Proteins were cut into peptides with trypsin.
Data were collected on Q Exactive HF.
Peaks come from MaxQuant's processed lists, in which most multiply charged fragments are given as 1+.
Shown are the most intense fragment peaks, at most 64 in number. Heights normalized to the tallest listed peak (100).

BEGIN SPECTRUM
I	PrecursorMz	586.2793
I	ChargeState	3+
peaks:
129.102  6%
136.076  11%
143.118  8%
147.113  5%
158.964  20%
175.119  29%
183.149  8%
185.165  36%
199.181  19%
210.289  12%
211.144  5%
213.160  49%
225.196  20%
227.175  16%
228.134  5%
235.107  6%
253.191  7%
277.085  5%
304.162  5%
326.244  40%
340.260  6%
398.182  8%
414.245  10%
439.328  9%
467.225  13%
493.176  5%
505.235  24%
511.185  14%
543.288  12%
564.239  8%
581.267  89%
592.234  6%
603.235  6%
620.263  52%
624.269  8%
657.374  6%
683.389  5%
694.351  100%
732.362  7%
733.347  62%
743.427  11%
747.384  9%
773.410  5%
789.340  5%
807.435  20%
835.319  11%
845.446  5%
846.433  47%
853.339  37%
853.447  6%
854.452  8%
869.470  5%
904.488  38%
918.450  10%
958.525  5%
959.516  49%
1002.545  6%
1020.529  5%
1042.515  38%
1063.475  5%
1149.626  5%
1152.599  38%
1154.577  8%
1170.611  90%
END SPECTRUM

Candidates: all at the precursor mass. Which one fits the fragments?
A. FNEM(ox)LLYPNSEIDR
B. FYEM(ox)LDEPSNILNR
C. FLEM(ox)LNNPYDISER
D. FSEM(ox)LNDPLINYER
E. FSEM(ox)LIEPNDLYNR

Answer D: FSEM(ox)LNDPLINYER.

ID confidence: 0.99
Fragment matches: 175.12 = y1 +R | 304.16 = y2 +E | 467.23 = y3 +Y | 581.27 = y4 +N | 694.35 = y5 +I | 807.44 = y6 +L | 904.49 = y7 +P | 235.11 = b2 +FS | 511.19 = b4 +EM(ox) | 624.27 = b5 +L | 853.34 = b7 +ND | 1063.48 = b9 +PL | 564.24 = y4-NH3 | 493.18 = b4-H2O | 789.34 = b7-CH4SO | 136.08 = Imm-Y